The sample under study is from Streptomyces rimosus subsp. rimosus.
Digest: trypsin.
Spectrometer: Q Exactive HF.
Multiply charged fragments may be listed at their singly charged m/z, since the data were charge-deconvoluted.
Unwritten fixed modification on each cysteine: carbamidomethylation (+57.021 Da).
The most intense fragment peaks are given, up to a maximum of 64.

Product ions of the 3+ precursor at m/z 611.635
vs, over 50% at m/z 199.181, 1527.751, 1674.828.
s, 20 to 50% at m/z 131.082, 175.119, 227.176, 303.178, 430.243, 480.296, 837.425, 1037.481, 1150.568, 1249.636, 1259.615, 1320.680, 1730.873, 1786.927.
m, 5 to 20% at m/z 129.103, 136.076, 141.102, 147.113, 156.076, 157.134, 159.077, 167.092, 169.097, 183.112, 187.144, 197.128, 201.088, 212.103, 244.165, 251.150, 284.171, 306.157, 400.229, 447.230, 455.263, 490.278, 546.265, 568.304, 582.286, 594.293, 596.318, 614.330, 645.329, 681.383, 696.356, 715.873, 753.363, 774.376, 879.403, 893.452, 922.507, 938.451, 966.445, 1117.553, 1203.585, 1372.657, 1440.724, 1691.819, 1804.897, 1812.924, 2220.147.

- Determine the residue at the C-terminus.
  Residue: arginine (R).

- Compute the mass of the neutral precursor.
  1831.883 Da, calculated as (m/z − 1.00728) × 3.

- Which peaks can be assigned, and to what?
  a(2) 131.082
b(2) 159.077
y(1) 175.119
y(2) 303.178
y(4) 546.265
y(5) 645.329
y(6) 774.376
y(12) 1440.724
y(13) 1527.751
y(14) 1674.828

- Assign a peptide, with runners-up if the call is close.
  {"SAFSERPGVQEVQDQR": 0.99}